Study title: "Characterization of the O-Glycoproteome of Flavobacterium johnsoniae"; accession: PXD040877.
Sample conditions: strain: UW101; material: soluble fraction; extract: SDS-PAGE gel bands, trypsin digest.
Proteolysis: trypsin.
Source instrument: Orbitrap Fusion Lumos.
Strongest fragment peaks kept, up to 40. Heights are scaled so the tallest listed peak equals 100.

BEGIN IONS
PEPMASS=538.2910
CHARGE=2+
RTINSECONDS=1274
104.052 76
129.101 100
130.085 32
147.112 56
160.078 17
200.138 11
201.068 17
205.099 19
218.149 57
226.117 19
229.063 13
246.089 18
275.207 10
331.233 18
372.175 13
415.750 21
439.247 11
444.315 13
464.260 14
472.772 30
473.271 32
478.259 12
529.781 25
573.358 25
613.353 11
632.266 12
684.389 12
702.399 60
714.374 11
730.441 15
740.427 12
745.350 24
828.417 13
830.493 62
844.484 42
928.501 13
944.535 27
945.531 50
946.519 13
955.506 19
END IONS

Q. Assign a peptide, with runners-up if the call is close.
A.
1. MNKEEIIAK | 0.99

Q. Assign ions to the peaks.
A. 129.101 [y1-18], 104.052 [imm(M)], 830.493 [y7], 702.399 [y6], 218.149 [y2], 147.112 [y1], 473.271 [y8^2 isotope], 130.085 [y1-17], 472.772 [y8^2], 944.535 [y8], 529.781 [prec-17^2], 573.358 [y5], 745.350 [b6], 415.750 [y7^2], 331.233 [y3], 246.089 [b2], 464.260 [y8-17^2], 444.315 [y4], 229.063 [b2-17], 372.175 [int EEI], 632.266 [b5], 684.389 [y6-18], 200.138 [y2-18]